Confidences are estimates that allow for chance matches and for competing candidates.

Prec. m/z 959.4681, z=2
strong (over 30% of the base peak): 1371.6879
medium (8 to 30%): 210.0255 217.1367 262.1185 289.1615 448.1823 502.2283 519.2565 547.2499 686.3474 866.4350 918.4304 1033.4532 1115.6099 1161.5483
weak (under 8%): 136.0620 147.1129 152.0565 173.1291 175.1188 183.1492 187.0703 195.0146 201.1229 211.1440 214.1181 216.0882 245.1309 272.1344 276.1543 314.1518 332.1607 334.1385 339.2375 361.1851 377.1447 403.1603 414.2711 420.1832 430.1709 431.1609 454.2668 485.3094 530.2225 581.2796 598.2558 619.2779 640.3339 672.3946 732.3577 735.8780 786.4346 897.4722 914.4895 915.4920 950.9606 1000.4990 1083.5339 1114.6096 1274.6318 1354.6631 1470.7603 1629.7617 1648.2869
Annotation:
175.1188: y1
289.1615: y2
619.2779: y5
732.3577: y6
918.4304: y8
1033.4532: y9
1161.5483: y10
581.2796: y10^2
1274.6318: y11
1371.6879: y12
686.3474: y12^2
1470.7603: y13
735.8780: y13^2
866.4350: y15^2
187.0703: b2
334.1385: b3
448.1823: b4
547.2499: b5
1000.4990: b9
1629.7617: b15
272.1344: y2-17
1354.6631: y12-17
430.1709: b4-18
431.1609: b4-17
530.2225: b5-17
519.2565: a5
950.9606: parent-17^2
183.1492: PL-28 internal
211.1440: PL internal
214.1181: NV internal
262.1185: FN internal
339.2375: PLK internal
361.1851: FNV internal
377.1447: DFN internal
454.2668: PLKD internal
640.3339: PLKDGE internal
Candidate: ADFNVPLKDGEITNDNR, probability 99%
Modifications: none; Precursor mass error: -0.6 ppm; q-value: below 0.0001; Measured neutral mass: 1916.922 Da

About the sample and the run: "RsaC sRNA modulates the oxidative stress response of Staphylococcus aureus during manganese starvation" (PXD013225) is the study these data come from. This sample is of Staphylococcus aureus origin. Recorded for this sample: material: cytoplasmic proteins; method: label-free nanoLC-MS/MS. The protease here was trypsin.